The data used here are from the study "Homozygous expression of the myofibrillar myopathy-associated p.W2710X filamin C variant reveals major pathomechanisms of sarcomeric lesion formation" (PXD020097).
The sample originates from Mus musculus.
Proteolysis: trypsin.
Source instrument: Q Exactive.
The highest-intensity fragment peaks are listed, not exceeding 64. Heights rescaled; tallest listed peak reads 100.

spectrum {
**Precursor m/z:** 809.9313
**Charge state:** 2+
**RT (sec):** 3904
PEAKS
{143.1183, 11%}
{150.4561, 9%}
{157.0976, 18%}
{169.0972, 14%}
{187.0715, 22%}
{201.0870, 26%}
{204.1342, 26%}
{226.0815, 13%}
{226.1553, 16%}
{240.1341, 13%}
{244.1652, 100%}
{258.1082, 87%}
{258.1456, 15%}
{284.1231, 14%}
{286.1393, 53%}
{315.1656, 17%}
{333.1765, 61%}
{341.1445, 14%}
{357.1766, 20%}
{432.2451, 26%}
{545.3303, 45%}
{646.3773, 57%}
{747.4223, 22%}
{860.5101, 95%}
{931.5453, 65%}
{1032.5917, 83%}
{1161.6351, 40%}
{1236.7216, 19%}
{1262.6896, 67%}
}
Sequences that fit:
* VGEATETALTTLVEK[Carbamidomethyl] (uncertain)
* VGEATETALTTLVE[Carbamidomethyl]K (outside chance)
Measured neutral mass: 1617.848 Da
Peak labels, assuming the first: b(2) (157.0976), int(GE) (187.0715), int(EA) (201.0870), y(1) (204.1342), int(GEA) (258.1082), a(3) (258.1456), b(3) (286.1393), y(2)-H2O (315.1656), y(2) (333.1765), b(4) (357.1766), y(3) (432.2451), y(4) (545.3303), y(5) (646.3773), y(6) (747.4223), y(7) (860.5101), y(8) (931.5453), y(9) (1032.5917), y(10) (1161.6351), y(11) (1262.6896)